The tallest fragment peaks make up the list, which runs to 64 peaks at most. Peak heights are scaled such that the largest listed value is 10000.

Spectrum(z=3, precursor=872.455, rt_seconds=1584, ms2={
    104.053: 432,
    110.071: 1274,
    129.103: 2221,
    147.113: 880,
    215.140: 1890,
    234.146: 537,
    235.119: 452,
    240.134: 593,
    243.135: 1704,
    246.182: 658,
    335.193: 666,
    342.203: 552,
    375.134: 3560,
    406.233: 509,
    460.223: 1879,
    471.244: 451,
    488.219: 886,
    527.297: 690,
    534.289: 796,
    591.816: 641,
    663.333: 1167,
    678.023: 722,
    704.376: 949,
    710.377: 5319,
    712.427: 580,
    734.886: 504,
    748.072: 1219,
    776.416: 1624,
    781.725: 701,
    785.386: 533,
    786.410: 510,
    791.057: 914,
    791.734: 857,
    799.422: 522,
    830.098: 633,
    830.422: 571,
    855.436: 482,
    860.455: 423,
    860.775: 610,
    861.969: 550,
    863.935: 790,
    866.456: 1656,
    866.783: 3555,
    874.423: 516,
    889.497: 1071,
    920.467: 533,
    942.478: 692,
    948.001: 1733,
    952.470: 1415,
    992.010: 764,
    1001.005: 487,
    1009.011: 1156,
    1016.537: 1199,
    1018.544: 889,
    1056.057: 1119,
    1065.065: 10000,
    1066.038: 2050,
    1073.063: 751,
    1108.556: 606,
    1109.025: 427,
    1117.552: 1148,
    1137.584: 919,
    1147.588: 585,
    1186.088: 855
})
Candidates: {"EIVEKLGVKDQNDEELLEQATSK": "99%"}
Modifications: none
Molecular formula: C111H187N29O43
Theoretical neutral mass: 2614.3338 Da
Explained intensity: 37%
Bonds covered: 16 of 22
Measured neutral mass: 2614.343 Da
Order not shown by the fragments: E1-I2, G7-V8, K9-D13
Peaks accounted for:
ion	m/z
y1	147.113
y2	234.146
y3	335.193
y4	406.233
y5	534.289
y6	663.333
y7	776.416
y8	889.497
y9	1018.544
y10	1147.588
y15^2	874.423
y17^2	952.470
y18^2	1009.011
y19^2	1073.063
y20^2	1137.584
b2	243.135
b3	342.203
b4	471.244
b6	712.427
b13^2	734.886
b15^2	863.935
b16^2	920.467
y1-H2O	129.103
a2	215.140
p-H2O^3	866.456
p-NH3^3	866.783

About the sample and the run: The study's record names Nitratidesulfovibrio vulgaris str. Hildenborough and Methanococcus maripaludis S2. The sample: treatment: monoculture; material: whole cells; medium: CCMA medium, anaerobic, 37 °C; time: stationary phase. Protease for the digest: trypsin. MS/MS on Orbitrap Exploris 480, fragmentation by HCD.